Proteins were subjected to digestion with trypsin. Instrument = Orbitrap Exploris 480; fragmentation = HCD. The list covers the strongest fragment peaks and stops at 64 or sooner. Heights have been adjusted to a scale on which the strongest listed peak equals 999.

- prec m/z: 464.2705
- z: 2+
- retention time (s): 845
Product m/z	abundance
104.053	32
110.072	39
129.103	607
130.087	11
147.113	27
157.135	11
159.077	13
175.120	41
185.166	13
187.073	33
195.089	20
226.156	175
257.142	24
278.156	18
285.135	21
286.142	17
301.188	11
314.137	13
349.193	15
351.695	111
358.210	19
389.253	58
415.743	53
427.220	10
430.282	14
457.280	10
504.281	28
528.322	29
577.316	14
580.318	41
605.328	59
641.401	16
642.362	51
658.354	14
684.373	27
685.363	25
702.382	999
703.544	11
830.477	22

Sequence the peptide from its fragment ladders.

The neutral mass of the precursor (m/z 464.2705, 2+) is 926.526 Da.

Series: y; read from: C-terminus; start: water plus a proton (19.018):
y1 175.120: +156.102 = R
y3 389.253: +214.133 = a gap that could be L/I + T
y4 504.281: +115.028 = D
y5 605.328: +101.047 = T
y6 702.382: +97.054 = P
y7 830.477: +128.095 = K
Subtracting the last y ion from MH+: 97.06 = P

These steps get as far as PKPTD(214.133 Da)R, leaving the gaps open.

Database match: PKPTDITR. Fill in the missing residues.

The gap of 214.133 is IT, calculated 214.132.
Whole peptide: calculated 926.519 Da, measured 926.526.

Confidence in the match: very high, 99%
Ions assigned: 175.120 = y1; 389.253 = y3; 504.281 = y4; 605.328 = y5; 702.382 = y6; 351.695 = y6^2; 830.477 = y7; 415.743 = y7^2; 226.156 = b2; 684.373 = y6-H2O; 314.137 = PTD internal; 427.220 = PTDI internal